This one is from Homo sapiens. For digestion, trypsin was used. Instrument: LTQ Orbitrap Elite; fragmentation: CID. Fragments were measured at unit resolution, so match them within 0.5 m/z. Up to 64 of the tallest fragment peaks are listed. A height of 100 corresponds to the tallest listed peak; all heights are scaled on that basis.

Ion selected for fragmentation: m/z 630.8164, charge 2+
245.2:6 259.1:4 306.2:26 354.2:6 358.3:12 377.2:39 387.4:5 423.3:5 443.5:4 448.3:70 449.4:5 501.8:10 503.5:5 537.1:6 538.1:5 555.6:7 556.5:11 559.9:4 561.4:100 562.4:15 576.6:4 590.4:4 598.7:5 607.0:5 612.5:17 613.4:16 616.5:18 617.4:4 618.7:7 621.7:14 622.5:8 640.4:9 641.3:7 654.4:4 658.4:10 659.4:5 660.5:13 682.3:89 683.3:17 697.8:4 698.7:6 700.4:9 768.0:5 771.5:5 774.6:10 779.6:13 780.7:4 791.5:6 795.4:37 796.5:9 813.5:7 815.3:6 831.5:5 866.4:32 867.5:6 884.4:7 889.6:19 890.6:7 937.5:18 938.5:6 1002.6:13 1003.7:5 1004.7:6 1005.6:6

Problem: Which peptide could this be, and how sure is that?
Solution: EELS(+27.99)NVLAAMR (90%)

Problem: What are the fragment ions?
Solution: y2 = 306.2; y3 = 377.2; y4 = 448.3; y5 = 561.4; y6 = 660.5; y7 = 774.6; y8 = 889.6; y9 = 1002.6; y9(2+) = 501.8; b2 = 259.1; b6 = 700.4; b7 = 813.5; b8 = 884.4; b3-H2O = 354.2; b6-H2O = 682.3; b7-H2O = 795.4; b8-H2O = 866.4; b9-H2O = 937.5; y4 13C = 449.4; y5 13C = 562.4; b7-H2O 13C = 796.5; y8 13C = 890.6; y9 13C = 1003.7

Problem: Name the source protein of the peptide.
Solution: Large ribosomal subunit protein eL36 (RPL36, Q9Y3U8), residues 88 to 98.

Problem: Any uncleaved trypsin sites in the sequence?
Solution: Zero.